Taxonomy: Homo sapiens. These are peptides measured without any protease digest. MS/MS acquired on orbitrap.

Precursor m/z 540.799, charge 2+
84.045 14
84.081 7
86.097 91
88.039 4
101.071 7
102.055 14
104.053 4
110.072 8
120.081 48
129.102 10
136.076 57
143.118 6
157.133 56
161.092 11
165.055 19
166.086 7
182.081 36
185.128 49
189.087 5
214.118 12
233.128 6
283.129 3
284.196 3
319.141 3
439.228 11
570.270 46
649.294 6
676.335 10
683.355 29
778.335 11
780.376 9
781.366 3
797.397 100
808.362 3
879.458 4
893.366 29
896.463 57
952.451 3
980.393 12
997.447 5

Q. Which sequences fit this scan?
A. ALVNIMRTY, 0.99

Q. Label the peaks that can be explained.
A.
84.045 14 unknown
84.081 7 unknown
86.097 91 imm. L/I
88.039 4 unknown
101.071 7 unknown
102.055 14 unknown
104.053 4 imm. M
110.072 8 unknown
120.081 48 unknown
129.102 10 unknown
136.076 57 imm. Y
143.118 6 unknown
157.133 56 a2
161.092 11 unknown
165.055 19 unknown
166.086 7 unknown
182.081 36 y1
185.128 49 b2
189.087 5 unknown
214.118 12 internal VN
233.128 6 unknown
283.129 3 y2
284.196 3 b3
319.141 3 unknown
439.228 11 y3
570.270 46 y4
649.294 6 unknown
676.335 10 unknown
683.355 29 y5
778.335 11 unknown
780.376 9 y6-NH3
781.366 3 unknown
797.397 100 y6
808.362 3 unknown
879.458 4 unknown
893.366 29 unknown
896.463 57 y7
952.451 3 unknown
980.393 12 unknown
997.447 5 unknown

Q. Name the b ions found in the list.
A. b2 and b3.